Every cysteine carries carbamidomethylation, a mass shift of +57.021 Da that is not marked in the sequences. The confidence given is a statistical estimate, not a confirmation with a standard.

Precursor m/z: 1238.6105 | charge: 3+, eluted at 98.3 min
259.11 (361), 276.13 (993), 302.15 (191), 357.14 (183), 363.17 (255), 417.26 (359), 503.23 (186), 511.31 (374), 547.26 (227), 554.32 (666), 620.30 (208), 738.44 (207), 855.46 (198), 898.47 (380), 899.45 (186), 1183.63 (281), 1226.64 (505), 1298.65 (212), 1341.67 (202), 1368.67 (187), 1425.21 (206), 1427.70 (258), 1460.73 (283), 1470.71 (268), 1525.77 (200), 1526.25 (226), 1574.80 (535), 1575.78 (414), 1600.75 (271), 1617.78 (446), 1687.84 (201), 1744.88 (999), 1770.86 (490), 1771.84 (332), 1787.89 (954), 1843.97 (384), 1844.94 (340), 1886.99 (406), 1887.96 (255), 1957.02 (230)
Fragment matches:
259.11: b2-NH3
276.13: b2
302.15: internal-AVM
363.17: b3
503.23: b5-H2O
511.31: y4
620.30: b6
855.46: y7
1183.63: y10
1298.65: y11
1427.70: y12
1574.80: y13
1687.84: y14
1744.88: y15
1843.97: y16
1957.02: y17
Ranking:
1. FQSSAVMALQE(co2)ASEAYLVGLFEDTNLCAIHAKR 20%
2. FQSSAVMALQEASE(co2)AYLVGLFEDTNLCAIHAKR 15%
Localization is not certain.

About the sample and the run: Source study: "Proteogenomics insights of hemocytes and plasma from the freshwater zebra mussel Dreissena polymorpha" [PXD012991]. The sample was obtained from Dreissena polymorpha. Peptides were generated by digestion with trypsin. Mass spectrometer: Q Exactive.